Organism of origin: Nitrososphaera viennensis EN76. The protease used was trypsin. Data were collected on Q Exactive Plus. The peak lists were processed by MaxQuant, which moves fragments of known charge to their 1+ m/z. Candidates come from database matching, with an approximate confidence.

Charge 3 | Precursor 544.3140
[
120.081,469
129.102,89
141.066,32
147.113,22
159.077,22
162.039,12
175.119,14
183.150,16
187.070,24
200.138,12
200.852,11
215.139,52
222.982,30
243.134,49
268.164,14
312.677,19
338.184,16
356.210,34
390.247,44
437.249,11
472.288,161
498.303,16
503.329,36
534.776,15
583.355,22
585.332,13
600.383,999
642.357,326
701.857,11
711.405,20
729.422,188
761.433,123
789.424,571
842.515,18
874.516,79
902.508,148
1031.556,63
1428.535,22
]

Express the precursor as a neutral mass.
1629.920 Da, i.e. (m/z − 1.00728) × 3.

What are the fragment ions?
  147.113 y(1)
  390.247 y(3)
  503.329 y(4)
  600.383 y(5)
  729.422 y(6)
  842.515 y(7)
  498.303 b(4)
  585.332 b(5)
  642.357 b(6)
  789.424 b(7)
  902.508 b(8)
  1031.556 b(9)
  129.102 y(1)-H2O
  583.355 y(5)-NH3
  711.405 y(6)-H2O
  356.210 y(6)-H2O 2+
  312.677 b(6)-H2O 2+
  761.433 a(7)
  874.516 a(8)
  215.139 int(EI-CO)
  243.134 int(EI)
  120.081 immonium F

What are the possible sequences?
{"REIVSGFLEPLSRK": 0.99}

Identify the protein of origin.
Putative FeS cluster assembly protein sufD (sufD, A0A060HQN8), residues 405 to 418.

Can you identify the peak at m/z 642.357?
The ion b(6) gives the peak at m/z 642.357; it corresponds to the first 6 residues (REIVSG), charge 1+.